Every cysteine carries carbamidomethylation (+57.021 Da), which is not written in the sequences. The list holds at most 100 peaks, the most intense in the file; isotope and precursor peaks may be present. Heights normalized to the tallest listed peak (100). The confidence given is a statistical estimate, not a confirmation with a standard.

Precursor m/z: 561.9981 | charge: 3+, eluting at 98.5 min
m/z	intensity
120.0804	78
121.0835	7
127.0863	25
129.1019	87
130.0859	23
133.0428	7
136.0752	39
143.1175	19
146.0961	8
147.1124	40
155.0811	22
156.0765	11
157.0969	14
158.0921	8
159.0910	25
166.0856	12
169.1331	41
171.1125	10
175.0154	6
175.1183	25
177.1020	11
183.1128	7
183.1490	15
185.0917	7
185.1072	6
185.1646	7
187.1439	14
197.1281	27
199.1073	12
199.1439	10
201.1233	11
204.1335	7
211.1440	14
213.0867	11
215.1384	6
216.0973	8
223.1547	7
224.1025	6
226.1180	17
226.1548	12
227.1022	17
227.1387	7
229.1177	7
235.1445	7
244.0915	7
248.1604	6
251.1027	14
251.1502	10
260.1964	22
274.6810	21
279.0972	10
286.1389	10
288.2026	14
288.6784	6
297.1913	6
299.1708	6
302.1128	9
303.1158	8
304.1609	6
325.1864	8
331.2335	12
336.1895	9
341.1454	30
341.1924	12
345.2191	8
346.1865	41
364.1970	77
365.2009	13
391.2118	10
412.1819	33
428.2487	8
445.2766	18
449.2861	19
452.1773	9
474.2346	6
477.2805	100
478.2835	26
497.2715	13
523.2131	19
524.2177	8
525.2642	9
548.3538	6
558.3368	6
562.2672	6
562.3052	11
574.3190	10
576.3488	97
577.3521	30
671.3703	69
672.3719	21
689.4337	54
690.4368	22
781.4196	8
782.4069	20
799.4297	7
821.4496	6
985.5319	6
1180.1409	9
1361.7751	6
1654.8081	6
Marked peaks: 147.1124 y1 | 260.1964 y2 | 331.2335 y3 | 445.2766 y4 | 574.3190 y5 | 671.3703 y6 | 336.1895 y6++ | 799.4297 y7 | 227.1387 b2 | 364.1970 b3 | 477.2805 b4 | 576.3488 b5 | 288.6784 b5++ | 689.4337 b6 | 345.2191 b6++ | 129.1019 y1-H2O | 130.0859 y1-NH3 | 428.2487 y4-NH3 | 781.4196 y7-H2O | 782.4069 y7-NH3 | 391.2118 y7-H2O++ | 346.1865 b3-H2O | 558.3368 b5-H2O | 199.1439 a2 | 449.2861 a4 | 548.3538 a5 | 299.1708 int. NAL | 325.1864 int. PVQ | 341.1454 int. PEN | 412.1819 int. PENA | 525.2642 int. PENAL | 365.2009 b3 isotope | 478.2835 b4 isotope | 577.3521 b5 isotope | 672.3719 y6 isotope | 690.4368 b6 isotope
Peptide call: (+26.02)-ISHLVLPVQPENALK [very likely, 85%]
Monoisotopic mass: 1682.9719 Da; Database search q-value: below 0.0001; Protein match: Torsin-1A-interacting protein 1 (TOR1AIP1, Q5JTV8); Position in protein: 564-578; Organism: Homo sapiens; Observed mass: 1682.972 Da; Order not shown by the fragments: I1-S2, P7-V8

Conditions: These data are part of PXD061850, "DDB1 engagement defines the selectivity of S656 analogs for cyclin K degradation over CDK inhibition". Source species: Homo sapiens. The study characterises S656, a molecular glue degrader that drives CRL4-dependent degradation of cyclin K, found in a phenotypic screen of primary acute myeloid leukemia specimens. Whole-proteome mass spectrometry compared OCI-AML5 cells treated for 5 hours with 8 µM S656 or DMSO vehicle in biological triplicate. Experimental condition: strain: OCI-AML5; material: cells. Digest: trypsin. Precursors were fragmented using HCD; instrument: Q Exactive HF.